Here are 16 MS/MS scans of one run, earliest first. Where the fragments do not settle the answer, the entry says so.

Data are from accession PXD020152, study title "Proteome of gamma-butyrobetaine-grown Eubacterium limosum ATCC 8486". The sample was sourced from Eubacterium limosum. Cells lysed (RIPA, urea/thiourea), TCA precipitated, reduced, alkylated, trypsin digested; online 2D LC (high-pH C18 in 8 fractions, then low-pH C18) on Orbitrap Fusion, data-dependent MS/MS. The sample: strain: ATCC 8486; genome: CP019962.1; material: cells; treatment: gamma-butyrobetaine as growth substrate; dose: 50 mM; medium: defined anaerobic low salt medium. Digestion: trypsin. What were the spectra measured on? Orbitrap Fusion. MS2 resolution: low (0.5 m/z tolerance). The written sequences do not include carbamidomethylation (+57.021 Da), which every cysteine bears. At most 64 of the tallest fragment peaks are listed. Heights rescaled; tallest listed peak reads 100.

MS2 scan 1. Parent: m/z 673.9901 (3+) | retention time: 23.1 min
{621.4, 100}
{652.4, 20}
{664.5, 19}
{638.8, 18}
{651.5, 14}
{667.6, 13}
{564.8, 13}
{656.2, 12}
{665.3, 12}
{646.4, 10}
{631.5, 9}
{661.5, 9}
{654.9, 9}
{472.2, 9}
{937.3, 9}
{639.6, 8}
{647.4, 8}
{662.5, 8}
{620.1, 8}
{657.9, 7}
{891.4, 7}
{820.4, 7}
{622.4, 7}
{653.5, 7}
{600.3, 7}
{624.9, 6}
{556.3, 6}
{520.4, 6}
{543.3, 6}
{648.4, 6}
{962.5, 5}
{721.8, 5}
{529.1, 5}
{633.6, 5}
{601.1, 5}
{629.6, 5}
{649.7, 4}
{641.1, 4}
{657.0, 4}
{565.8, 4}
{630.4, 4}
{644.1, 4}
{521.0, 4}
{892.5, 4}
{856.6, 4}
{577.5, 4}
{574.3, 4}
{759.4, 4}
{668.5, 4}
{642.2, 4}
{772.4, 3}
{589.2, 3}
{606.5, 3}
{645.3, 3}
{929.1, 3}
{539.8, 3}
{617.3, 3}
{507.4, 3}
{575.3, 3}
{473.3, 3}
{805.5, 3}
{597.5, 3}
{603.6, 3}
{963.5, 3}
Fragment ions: y7 (820.4); y8 +A (891.4); y9 +A (962.5); b11 2+ (564.8); b18 2+ (937.3); precursor-H2O 3+ (667.6); y8 13C (892.5); y9 13C (963.5)
Sequence: DKNDPESGTLAADQTETVK isolated at M+1 (firm)

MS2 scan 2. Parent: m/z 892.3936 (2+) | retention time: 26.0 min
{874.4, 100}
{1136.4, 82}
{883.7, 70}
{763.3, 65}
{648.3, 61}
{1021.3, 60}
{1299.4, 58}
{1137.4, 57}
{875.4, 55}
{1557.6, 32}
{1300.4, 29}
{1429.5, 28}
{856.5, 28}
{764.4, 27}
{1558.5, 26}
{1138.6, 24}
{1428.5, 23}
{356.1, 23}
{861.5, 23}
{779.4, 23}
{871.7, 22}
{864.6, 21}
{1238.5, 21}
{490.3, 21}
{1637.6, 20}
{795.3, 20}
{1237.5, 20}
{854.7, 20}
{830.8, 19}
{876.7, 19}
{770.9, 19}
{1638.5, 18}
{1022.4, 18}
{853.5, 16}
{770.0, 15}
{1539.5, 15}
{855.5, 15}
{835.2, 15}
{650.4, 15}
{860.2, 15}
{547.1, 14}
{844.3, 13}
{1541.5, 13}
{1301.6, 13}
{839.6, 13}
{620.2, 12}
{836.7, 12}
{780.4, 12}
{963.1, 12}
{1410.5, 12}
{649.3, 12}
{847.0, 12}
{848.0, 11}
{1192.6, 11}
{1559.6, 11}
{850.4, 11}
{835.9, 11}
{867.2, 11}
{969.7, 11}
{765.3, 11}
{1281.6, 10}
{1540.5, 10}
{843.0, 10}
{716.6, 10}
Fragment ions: y4 (490.3); y5 +G (547.1); y9 (1021.3); y10 +D (1136.4); y11 +Y (1299.4); y11 2+ (650.4); y12 +E (1428.5); y13 +E (1557.6); y13 2+ (779.4); y14 2+ +L (835.9); b3 +ILE (356.1); b10 (1237.5); b14 (1637.6); y12-H2O (1410.5); y13-H2O (1539.5); b7-H2O (874.4); a5 (620.2); y6 or b5 (648.3); y7 or b6 (763.3); precursor-H2O 2+ (883.7); b7-H2O 13C (875.4); y9 13C (1022.4); y10 13C (1137.4); y11 13C (1300.4); y13-H2O 13C (1540.5); y13 13C (1558.5); b14 13C (1638.5)
Sequence: ILEEYDEEDTGN[Deamidated]EVK (good)

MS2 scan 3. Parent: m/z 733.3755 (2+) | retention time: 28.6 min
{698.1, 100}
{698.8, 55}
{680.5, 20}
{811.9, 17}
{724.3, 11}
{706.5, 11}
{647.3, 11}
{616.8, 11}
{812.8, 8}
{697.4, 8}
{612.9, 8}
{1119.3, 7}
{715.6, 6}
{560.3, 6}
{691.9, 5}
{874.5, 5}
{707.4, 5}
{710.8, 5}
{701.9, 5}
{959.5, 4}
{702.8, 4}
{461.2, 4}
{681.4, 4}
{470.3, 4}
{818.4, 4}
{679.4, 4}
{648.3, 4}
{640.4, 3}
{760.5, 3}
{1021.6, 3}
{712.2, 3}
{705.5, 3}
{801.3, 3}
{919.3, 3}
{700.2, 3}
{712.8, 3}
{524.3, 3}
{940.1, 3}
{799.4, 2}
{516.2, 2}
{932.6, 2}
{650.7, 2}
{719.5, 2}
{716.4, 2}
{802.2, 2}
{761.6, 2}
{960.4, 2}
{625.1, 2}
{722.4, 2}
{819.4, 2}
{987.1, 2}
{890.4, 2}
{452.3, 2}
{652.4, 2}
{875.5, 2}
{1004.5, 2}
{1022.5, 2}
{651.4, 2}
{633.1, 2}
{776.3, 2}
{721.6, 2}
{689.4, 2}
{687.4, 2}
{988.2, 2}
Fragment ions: y4 (461.2); y5 +V (560.3); y6 +S (647.3); y7 +I (760.5); y8 +N (874.5); y9 +F (1021.6); b7 (818.4); b7-NH3 (801.3); y6 13C (648.3); y7 13C (761.6); b7 13C (819.4); y8 13C (875.5); y9 13C (1022.5)
Sequence: ISDQFNISVNTAR isolated at M+1 (fair); else ISDQ[Deamidated]FNISVNTAR (speculative)

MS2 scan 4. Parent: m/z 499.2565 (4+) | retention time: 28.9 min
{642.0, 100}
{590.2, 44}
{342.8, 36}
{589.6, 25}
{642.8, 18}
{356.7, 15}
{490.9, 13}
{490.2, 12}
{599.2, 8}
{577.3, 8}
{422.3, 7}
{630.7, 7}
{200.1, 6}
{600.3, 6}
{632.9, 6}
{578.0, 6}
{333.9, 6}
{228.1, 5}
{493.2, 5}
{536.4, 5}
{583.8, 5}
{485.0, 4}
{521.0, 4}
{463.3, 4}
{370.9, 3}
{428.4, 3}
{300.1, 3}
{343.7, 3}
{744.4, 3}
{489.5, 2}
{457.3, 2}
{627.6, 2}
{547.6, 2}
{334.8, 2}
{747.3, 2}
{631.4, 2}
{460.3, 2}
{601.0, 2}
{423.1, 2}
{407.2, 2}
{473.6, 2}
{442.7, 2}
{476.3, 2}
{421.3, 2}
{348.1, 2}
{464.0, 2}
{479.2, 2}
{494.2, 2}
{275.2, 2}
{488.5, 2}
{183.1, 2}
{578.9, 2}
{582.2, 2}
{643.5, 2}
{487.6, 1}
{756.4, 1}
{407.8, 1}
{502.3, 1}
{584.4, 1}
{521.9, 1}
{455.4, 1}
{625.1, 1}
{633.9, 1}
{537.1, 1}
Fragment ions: y6 2+ (342.8); y9 2+ +IKD (521.0); y10 2+ +I (577.3); y11 2+ +E (642.0); b2 +NL (228.1); b5 +CNP (599.2); b6 2+ +I (356.7); a2 (200.1)
Sequence: NLCNPIEIIKDEN[Deamidated]GHVK (good)

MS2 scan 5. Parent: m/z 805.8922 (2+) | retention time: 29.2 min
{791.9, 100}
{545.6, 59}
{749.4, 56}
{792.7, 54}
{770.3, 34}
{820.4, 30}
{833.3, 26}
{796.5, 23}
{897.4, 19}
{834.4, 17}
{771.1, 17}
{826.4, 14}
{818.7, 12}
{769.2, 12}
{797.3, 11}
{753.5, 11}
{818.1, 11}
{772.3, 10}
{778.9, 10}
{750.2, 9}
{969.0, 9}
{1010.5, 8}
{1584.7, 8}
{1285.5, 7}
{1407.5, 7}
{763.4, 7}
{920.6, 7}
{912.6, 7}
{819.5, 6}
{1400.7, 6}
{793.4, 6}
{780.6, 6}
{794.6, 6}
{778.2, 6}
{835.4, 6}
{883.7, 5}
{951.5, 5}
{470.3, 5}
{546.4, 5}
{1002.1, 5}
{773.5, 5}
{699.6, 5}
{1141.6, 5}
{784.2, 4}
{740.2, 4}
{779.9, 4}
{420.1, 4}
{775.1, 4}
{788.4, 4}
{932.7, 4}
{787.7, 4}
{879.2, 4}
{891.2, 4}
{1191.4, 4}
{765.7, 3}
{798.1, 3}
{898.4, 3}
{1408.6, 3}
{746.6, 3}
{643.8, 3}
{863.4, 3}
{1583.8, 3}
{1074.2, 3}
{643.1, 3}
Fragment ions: y4 (420.1); y7 +SYV (769.2); y8 +G (826.4); y9 +A (897.4); y10 +I (1010.5); y11 +M (1141.6); y13 +GS (1285.5); y14 +N[Deamidated] (1400.7); y15 2+ +P (749.4); b5 (470.3); b12 (1191.4); b14 +TD (1407.5); y9 13C (898.4); b14 13C (1408.6)
Sequence: IPN[Deamidated]GSMIAGSYVTDGK (firm)

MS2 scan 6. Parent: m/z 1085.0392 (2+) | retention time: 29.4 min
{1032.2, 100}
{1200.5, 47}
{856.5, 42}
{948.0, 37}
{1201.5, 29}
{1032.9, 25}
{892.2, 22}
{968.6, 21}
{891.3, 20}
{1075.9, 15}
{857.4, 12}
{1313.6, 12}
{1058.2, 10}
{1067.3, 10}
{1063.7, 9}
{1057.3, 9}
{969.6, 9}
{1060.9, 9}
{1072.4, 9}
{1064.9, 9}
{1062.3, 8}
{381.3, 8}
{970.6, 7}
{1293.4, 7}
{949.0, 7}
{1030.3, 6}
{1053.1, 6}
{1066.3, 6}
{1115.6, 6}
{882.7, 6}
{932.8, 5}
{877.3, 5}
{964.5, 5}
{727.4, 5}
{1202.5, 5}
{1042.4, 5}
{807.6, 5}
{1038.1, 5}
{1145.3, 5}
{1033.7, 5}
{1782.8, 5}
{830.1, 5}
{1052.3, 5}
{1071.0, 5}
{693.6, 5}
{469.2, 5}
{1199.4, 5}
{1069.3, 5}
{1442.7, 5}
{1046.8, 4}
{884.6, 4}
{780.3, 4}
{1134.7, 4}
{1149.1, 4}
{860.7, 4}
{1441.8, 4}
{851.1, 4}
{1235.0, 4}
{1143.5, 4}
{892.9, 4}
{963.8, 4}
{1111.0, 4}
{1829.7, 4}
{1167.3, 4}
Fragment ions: y3 +SFK (381.3); y11 (1200.5); y12 +I (1313.6); y13 +K (1441.8); y16 2+ +PQD (891.3); y17 2+ +I (948.0); b7 (727.4); b9 +KI (968.6); precursor-H2O 2+ (1075.9); b9 13C (969.6); y11 13C (1201.5)
Sequence: TGDIPQDKIPTAYCGAVSFK isolated at M+1 (fair)

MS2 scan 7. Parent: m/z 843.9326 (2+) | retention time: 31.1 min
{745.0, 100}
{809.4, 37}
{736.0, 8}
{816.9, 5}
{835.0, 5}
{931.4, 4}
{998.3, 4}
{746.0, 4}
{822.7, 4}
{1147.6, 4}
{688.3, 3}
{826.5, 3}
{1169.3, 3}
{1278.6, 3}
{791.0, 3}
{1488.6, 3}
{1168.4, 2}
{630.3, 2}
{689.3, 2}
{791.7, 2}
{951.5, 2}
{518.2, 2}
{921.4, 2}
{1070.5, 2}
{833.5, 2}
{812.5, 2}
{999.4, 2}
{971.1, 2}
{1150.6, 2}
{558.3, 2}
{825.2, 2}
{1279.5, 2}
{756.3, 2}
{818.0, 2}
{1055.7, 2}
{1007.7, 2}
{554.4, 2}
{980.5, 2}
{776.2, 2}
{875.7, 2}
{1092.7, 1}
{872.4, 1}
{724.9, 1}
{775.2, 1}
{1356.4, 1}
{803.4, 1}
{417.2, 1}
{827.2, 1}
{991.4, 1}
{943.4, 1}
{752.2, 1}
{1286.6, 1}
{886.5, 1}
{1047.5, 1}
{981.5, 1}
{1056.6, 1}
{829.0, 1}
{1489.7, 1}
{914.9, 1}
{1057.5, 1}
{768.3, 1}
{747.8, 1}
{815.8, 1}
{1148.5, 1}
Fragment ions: y6 (630.3); y9 +N[Deamidated]GE (931.4); y11 +TD (1147.6); y12 +M (1278.6); y14 +PI (1488.6); y14 2+ (745.0); y14-H2O 2+ (736.0); precursor-H2O 2+ (835.0); y11 13C (1148.5); y12 13C (1279.5); y14 13C (1489.7)
Sequence: VVPIMTDN[Deamidated]GEGEIALK (tentative)

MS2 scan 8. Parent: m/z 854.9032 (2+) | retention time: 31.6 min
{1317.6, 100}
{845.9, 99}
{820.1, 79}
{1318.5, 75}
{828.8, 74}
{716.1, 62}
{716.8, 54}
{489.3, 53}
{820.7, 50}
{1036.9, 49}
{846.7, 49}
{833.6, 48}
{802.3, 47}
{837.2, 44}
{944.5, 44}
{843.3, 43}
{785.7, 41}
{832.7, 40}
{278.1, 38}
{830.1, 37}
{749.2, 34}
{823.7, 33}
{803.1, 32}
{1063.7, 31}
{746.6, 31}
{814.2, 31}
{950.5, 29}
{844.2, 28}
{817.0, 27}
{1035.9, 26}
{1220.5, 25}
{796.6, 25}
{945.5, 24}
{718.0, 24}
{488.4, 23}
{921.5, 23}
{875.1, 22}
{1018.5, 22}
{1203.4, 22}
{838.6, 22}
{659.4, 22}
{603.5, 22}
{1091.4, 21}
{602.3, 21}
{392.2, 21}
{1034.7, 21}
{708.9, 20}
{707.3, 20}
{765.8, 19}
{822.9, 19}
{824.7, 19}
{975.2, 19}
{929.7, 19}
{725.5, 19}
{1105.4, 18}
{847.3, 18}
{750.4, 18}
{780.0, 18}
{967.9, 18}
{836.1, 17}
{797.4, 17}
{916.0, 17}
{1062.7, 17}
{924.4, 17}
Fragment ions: y4 (489.3); y5 +I (602.3); y8 +NDL (944.5); y9 +F (1091.4); y11 +PE (1317.6); y11 2+ (659.4); y12 2+ +N (716.8); b2 +YN (278.1); b3 +N (392.2); y10 or b10 (1220.5); precursor-H2O 2+ (845.9); y8 13C (945.5); y11 13C (1318.5)
Sequence: YNNPEFNDLIN[Deamidated]QAR (fair); else YNNPEFNDLINQ[Deamidated]AR (speculative)

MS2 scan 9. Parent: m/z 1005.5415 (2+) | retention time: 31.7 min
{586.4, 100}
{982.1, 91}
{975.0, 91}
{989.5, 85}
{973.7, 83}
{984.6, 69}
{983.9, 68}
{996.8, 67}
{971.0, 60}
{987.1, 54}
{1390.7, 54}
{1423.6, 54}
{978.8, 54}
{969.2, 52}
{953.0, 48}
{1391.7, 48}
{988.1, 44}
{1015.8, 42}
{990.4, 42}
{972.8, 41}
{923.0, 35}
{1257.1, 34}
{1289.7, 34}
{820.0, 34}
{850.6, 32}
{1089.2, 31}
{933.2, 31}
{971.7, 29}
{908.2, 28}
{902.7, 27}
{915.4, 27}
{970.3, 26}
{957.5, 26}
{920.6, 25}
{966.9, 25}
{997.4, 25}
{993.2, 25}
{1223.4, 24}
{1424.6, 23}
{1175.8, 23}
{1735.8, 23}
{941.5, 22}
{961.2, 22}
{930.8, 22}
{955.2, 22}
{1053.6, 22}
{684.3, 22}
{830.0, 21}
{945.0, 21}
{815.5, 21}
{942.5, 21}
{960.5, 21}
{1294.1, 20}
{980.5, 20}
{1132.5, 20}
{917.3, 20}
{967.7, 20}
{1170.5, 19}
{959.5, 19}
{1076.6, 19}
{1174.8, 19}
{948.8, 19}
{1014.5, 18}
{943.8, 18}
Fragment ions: y5 (586.4); y7 +ND (815.5); y9 +NF (1076.6); y10 +V (1175.8); y11 +N (1289.7); y12 +T (1390.7); b13 (1423.6); y6-NH3 (684.3); b9-H2O (915.4); y12 13C (1391.7); b13 13C (1424.6)
Sequence: GLFTTVTNVNFNDPTIKK isolated at M+1 (good)

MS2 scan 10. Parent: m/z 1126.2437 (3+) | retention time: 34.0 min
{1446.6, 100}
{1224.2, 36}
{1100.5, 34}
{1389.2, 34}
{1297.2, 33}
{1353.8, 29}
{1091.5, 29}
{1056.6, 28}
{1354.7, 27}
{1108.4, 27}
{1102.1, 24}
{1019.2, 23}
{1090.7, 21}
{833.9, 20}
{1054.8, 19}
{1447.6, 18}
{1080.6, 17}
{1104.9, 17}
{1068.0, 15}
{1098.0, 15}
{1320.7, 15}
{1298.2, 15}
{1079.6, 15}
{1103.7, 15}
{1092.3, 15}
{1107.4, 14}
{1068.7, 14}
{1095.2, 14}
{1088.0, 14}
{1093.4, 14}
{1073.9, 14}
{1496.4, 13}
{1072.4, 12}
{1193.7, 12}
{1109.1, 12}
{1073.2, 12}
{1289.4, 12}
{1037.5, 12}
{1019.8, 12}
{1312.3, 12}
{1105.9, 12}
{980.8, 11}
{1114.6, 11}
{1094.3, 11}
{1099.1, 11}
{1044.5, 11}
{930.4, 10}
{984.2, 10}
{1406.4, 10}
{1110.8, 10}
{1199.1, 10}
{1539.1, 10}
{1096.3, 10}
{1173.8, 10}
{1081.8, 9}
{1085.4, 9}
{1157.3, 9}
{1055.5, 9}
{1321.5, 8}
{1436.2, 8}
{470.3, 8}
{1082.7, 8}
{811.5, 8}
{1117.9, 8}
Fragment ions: y25 2+ (1297.2); y26 2+ +L (1353.8); y27 2+ +A (1389.2); y28 2+ +N (1446.6); b9 (930.4)
Sequence: AVQSVNALFTENDAGLAEGVAQNTGQISDSIKK isolated at M+1 (tentative)

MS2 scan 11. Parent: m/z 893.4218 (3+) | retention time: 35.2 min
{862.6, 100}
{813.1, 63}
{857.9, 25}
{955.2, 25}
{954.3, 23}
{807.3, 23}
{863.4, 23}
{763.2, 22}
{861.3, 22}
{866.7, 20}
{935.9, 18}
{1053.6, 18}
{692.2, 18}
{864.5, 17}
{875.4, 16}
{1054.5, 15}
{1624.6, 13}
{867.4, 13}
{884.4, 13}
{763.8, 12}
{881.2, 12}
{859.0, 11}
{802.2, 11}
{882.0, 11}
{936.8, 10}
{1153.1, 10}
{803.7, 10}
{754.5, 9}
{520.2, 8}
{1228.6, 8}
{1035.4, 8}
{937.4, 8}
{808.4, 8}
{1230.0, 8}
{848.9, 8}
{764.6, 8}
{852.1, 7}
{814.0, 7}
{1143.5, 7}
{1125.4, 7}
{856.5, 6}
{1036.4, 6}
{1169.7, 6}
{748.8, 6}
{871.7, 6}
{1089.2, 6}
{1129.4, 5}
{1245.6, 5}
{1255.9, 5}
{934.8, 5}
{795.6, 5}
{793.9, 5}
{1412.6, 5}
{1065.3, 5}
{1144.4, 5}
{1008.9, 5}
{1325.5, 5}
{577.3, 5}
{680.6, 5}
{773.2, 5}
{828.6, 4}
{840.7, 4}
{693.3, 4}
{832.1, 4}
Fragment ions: y5 (520.2); y6 +G (577.3); y7 +N[Deamidated] (692.2); y8 +D (807.3); y9 +F (954.3); y19 2+ (1008.9); b9 (861.3); b14 (1412.6); b15 2+ +L (763.2); b16 +V (1624.6); b16 2+ (813.1); b17 2+ +V (862.6); b18 2+ +F (935.9); y10-H2O (1035.4); b15-H2O 2+ (754.5); b24-H2O 2+ (1228.6); y7 13C (693.3); y8 13C (808.4)
Sequence: TSGQSSLSLTDDGYLVVFDN[Deamidated]GQSTGK isolated at M+1 (good)

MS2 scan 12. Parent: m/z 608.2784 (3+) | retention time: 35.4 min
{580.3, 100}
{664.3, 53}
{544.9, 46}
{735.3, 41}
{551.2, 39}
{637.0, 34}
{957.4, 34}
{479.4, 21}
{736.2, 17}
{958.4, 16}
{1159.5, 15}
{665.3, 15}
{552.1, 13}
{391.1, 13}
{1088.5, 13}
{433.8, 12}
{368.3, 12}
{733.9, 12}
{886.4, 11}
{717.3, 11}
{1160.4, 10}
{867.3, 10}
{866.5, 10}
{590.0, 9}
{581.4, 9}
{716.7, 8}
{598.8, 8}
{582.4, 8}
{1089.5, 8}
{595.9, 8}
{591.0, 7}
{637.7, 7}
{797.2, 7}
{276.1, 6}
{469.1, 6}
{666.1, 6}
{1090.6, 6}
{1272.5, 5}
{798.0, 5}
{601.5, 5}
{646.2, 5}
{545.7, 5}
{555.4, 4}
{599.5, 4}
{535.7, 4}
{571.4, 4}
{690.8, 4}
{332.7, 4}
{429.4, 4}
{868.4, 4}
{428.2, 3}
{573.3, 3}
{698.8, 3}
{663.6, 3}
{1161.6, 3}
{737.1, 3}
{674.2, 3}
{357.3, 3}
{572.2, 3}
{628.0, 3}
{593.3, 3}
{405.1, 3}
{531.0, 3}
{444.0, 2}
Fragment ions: y2 +EK (276.1); y3 +D (391.1); y4 +C (551.2); y5 +I (664.3); y5 2+ (332.7); y6 +A (735.3); y6 2+ (368.3); y7 +M (866.5); y7 2+ (433.8); y13 2+ (733.9); b4 (357.3); b5 +A (428.2); b9 (886.4); b9 2+ (444.0); b10 +A (957.4); b10 2+ (479.4); b11 +M (1088.5); b11 2+ (544.9); b12 +A (1159.5); b12 2+ (580.3); b13 +I (1272.5); b13 2+ (637.0); b14 2+ +C (716.7); y16-H2O 2+ (867.3); b11-H2O 2+ (535.7); b12-H2O 2+ (571.4); y4 13C (552.1); y5 13C (665.3); y6 13C (736.2); b10 13C (958.4); b11 13C (1089.5); b12 13C (1160.4)
Sequence: AN[Deamidated]GIASLEEAMAICDEK (good)

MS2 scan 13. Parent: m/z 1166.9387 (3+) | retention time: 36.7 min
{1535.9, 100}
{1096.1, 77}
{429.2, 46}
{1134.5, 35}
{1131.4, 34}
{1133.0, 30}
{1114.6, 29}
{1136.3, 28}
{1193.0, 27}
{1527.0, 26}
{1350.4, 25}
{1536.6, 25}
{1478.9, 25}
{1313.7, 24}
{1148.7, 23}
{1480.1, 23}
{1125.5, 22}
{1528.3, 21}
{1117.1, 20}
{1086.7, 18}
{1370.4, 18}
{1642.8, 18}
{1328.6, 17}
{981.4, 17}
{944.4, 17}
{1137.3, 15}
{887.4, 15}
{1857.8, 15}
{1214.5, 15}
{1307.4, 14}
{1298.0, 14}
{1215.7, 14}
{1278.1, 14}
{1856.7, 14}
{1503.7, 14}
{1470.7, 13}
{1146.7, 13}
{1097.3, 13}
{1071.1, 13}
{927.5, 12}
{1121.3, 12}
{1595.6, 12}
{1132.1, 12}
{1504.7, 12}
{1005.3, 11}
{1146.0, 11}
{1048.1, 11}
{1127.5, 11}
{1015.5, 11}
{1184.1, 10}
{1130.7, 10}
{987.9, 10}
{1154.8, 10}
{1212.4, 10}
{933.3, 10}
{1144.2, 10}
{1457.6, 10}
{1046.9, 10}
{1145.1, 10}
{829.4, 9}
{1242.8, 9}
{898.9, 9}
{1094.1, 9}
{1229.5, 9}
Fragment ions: y4 (429.2); y8 (887.4); y9 +Q (1015.5); y10 +V (1114.6); y15 (1642.8); y24 2+ (1278.1); y25 2+ +A (1313.7); y26 2+ +L (1370.4); b9 (944.4); b12 +N[Deamidated]GI (1229.5); b13 +V (1328.6); b14 +E (1457.6); b23 2+ (1193.0); b24 2+ +V (1242.8); b26 2+ +QS (1350.4); b29 2+ +EEL (1535.9); b9-NH3 (927.5); b22-H2O 2+ (1134.5)
Sequence: FTSNPNVLAN[Deamidated]GIVEGQTISTLQVVQSEELPANK (good)

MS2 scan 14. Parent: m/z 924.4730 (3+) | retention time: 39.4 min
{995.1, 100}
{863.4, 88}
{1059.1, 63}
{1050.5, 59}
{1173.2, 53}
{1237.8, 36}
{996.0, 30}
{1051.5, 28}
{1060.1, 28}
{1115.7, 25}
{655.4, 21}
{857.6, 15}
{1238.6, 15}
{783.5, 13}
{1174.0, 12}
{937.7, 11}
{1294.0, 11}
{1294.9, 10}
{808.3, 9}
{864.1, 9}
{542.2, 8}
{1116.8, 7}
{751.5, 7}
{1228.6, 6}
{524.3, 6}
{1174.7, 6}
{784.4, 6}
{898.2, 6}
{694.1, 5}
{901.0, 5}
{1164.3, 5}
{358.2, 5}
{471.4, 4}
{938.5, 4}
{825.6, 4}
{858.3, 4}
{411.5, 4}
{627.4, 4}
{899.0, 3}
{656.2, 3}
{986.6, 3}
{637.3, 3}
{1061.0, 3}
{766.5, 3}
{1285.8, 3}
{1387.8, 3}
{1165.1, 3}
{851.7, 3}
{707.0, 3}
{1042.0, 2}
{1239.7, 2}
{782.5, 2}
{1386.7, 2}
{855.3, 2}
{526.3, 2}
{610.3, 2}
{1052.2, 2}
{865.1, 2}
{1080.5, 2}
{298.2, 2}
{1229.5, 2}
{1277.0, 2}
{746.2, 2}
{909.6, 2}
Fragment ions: y12 (1386.7); y13 2+ +D (751.5); y14 2+ +L (808.3); y15 2+ +V (857.6); y16 2+ +C (937.7); y17 2+ +N[Deamidated] (995.1); y18 2+ +Q (1059.1); y19 2+ +I (1115.7); y20 2+ +D (1173.2); y21 2+ +E (1237.8); y22 2+ +L (1294.0); y22 3+ (863.4); b3 +AIL (298.2); b5 +ED (542.2); b6 +I (655.4); b7 +Q (783.5); b5-H2O (524.3); b7-NH3 (766.5); b7 13C (784.4)
Sequence: AILEDIQN[Deamidated]CVLDGELDEIKDLVQK (good)

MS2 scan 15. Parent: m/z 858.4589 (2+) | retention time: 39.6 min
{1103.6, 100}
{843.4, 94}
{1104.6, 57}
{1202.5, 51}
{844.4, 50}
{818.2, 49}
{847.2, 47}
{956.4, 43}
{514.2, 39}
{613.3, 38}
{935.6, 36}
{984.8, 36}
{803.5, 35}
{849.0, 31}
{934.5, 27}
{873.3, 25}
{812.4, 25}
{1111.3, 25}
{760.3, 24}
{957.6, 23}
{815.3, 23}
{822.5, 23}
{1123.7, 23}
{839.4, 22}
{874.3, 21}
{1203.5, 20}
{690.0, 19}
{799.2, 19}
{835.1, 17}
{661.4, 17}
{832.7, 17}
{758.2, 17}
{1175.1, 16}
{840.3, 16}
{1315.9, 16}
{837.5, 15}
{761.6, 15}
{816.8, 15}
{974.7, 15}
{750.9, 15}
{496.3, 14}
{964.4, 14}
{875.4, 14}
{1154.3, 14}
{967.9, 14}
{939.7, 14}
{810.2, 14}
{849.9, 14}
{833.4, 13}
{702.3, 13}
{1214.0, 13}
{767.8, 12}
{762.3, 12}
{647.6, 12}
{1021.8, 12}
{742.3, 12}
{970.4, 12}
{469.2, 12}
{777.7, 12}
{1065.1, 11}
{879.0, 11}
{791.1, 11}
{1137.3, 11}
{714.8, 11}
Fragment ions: y7 (843.4); y8 +I (956.4); y9 +F (1103.6); y10 +V (1202.5); b5 (514.2); b6 +V (613.3); b7 +F (760.3); b8 +I (873.3); b9 +P (970.4); b7-H2O (742.3); precursor-H2O 2+ (849.0); y7 13C (844.4); y8 13C (957.6); y9 13C (1104.6); y10 13C (1203.5)
Sequence: VEGDLVFIPEELLN[Deamidated]K (fair)

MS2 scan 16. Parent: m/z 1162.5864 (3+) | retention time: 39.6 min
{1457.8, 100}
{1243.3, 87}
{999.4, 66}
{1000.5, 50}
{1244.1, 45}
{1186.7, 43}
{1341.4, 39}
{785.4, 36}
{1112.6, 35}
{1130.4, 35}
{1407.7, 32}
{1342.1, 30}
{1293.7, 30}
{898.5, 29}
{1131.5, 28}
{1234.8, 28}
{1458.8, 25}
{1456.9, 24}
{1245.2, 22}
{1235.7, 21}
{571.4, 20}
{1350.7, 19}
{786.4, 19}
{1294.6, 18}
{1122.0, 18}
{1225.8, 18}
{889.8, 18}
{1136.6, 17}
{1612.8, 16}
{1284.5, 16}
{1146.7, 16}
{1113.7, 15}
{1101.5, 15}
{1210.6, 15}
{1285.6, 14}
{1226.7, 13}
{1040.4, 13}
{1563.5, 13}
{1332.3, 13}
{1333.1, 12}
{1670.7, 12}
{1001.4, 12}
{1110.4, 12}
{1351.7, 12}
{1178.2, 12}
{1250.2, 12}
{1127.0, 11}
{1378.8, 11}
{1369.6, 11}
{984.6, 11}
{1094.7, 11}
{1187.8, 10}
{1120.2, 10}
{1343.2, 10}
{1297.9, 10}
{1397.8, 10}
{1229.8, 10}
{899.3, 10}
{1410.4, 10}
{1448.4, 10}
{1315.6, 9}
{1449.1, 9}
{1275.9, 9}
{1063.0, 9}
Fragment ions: y5 (571.4); y7 +DV (785.4); y8 +I (898.5); y9 +T (999.4); y10 +I (1112.6); y11 +L (1225.8); b20 2+ (1130.4); b21 2+ +L (1186.7); b22 2+ +I (1243.3); b23 2+ +T (1293.7); b25 2+ +ID (1407.7); b24-H2O 2+ (1341.4); b26-H2O 2+ (1448.4); b19 2+ or y10-H2O (1094.7); y7 13C (786.4); y8 13C (899.3); y9 13C (1000.5); y10 13C (1113.7); y11 13C (1226.7)
Sequence: AALDEEEISRVELDEDMNQALITIDVPIVDK isolated at M+2 (tentative); else AALDEEEISRVELDEDMN[Deamidated]QALITIDVPIVDK isolated at M+1 (speculative); else AALDEEEISRVELDEDMNQ[Deamidated]ALITIDVPIVDK isolated at M+1 (speculative)